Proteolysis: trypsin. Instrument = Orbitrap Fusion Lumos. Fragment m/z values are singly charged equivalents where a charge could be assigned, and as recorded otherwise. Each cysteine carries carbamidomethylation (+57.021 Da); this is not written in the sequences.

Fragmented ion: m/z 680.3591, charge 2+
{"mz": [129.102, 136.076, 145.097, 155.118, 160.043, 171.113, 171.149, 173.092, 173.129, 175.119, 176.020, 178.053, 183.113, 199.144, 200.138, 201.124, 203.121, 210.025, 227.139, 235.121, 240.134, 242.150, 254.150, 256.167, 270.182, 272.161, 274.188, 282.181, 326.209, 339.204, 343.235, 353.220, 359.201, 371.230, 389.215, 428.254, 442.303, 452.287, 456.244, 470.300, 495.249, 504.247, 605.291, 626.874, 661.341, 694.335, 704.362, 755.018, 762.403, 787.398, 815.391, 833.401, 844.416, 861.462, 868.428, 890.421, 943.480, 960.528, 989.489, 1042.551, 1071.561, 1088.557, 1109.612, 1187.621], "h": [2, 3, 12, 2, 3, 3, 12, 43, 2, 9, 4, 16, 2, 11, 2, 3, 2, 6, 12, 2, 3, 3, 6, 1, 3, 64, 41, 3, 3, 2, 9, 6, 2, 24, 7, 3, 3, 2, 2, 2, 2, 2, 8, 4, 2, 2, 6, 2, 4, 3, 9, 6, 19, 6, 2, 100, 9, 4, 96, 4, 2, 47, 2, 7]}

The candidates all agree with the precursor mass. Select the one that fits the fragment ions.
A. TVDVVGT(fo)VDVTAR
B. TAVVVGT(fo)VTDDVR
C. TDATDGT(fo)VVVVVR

It's B: TAVVVGT(fo)VTDDVR.

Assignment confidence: fairly confident
Fragment annotation:
* 145.10 = a(2)
* 171.11 = int. AV
* 171.15 = int. VV-CO
* 173.09 = b(2)
* 173.13 = int. VT-CO
* 175.12 = y(1)
* 183.11 = int. VT-H2O
* 199.14 = int. VV
* 201.12 = int. VT
* 254.15 = b(3)-H2O
* 256.17 = int. VVG
* 270.18 = int. AVV
* 272.16 = b(3)
* 274.19 = y(2)
* 343.24 = a(4)
* 353.22 = b(4)-H2O
* 371.23 = b(4)
* 389.22 = y(3)
* 442.30 = a(5)
* 452.29 = b(5)-H2O
* 470.30 = b(5)
* 495.25 = y(9)++
* 504.25 = y(4)
* 605.29 = y(5)
* 704.36 = y(6)
* 815.39 = y(7)-H2O
* 833.40 = y(7)
* 890.42 = y(8)
* 989.49 = y(9)
* 1088.56 = y(10)
* 1187.62 = y(11)